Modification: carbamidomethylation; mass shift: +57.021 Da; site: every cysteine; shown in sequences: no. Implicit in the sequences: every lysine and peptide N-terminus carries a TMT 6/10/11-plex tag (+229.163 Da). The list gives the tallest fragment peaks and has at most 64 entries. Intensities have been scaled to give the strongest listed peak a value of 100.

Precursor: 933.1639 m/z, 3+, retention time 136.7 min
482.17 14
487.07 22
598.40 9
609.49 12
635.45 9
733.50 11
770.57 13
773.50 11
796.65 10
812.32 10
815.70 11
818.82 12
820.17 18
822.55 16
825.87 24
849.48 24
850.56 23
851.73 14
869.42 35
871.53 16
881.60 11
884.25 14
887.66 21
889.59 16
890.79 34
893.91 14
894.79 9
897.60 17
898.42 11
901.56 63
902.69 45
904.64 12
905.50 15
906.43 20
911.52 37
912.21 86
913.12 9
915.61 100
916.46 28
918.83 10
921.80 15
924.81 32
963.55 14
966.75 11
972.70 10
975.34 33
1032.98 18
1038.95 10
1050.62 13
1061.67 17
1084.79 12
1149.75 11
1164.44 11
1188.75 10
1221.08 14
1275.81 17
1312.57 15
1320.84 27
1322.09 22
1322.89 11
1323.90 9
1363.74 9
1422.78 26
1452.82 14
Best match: QNYVDLVSSLSSSSEAPSQGKR (secure)
Elemental formula: C113[13C]8H199N31[15N]2O42 | Protein match: Enoyl-CoA delta isomerase 2 (Eci2, Q9WUR2) | Residues: 107-128 | Measured neutral mass: 2796.470 Da | Order not fixed by the main ion series: N2-Y3, V4-D5, S9-S12, S14-E15, P17-K21
Fragment matches:
901.56  y_6
902.69  y_6 iso1
869.42  y_15²⁺
975.34  y_17²⁺
849.48  b_5
825.87  y_14²⁺
487.07  y_7²⁺
1275.81  y_10
1061.67  b_7
1312.57  b_21²⁺
1221.08  y_21²⁺
904.64  b_15-H2O²⁺
1188.75  y_9
796.65  b_13-H2O²⁺
972.70  y_7
918.83  y_16²⁺
635.45  b_3

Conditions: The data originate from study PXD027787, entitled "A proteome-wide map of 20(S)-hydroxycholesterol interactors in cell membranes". Material from Mus musculus was analysed. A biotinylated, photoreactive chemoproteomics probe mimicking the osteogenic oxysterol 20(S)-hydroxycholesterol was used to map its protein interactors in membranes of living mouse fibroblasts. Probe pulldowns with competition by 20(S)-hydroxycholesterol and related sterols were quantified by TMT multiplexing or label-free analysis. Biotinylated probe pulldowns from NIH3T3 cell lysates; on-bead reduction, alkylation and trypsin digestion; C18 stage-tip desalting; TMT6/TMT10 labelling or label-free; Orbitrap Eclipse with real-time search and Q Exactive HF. Recorded for this sample: strain: NIH3T3; material: cell lysate; extract: biotinylated 20(S)-hydroxycholesterol probe pulldown; method: TMT10plex labelling, real-time search. The digest was prepared with trypsin. Method used for fragmentation: CID. MS2 resolution: low (0.5 m/z tolerance).